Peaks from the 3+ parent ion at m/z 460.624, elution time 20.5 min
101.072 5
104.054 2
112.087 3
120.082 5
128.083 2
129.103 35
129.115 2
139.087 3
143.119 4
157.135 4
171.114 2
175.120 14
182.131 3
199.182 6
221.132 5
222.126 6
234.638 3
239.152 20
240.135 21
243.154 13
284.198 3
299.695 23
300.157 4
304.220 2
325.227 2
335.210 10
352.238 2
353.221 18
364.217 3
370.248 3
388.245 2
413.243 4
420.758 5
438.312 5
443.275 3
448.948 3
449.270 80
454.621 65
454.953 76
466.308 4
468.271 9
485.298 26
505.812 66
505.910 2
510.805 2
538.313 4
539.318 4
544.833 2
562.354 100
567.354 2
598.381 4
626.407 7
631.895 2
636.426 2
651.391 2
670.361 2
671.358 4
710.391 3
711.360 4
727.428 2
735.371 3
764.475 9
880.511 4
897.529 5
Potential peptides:
  QKLIGLEIPGRR (prob. 99%)
Calculated mass: 1378.8409 Da; Matched intensity: 83%; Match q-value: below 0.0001; Source protein: aminomethyltransferase (gcvT, A0A4P6HPX5); Order taken from the database: G10-R11
Identified fragments:
mz,ion
101.072,a1
112.087,immonium R-NH3
120.082,b2-H2O++
129.115,immonium R
143.119,internal IG-CO
171.114,internal IG
175.120,y1
234.638,y4-NH3++
239.152,b2-H2O
240.135,b2-NH3
243.154,y4++
284.198,internal LIG
299.695,y5++
300.157,internal GLE
352.238,b3-H2O
353.221,b3-NH3
364.217,y6++
370.248,b3
388.245,y3
413.243,internal IGLE
420.758,y7++
449.270,y8++
454.621,precursor-H2O+++
454.953,precursor-NH3+++
466.308,b4-NH3
468.271,y4-NH3
485.298,y4
505.812,y9++
562.354,y10++
598.381,y5
626.407,y11++
710.391,y6-NH3
727.428,y6
764.475,b7-H2O
880.511,y8-NH3
897.529,y8

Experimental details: Proteolysis: trypsin. Fragmentation: HCD; instrument: Orbitrap Exploris 480.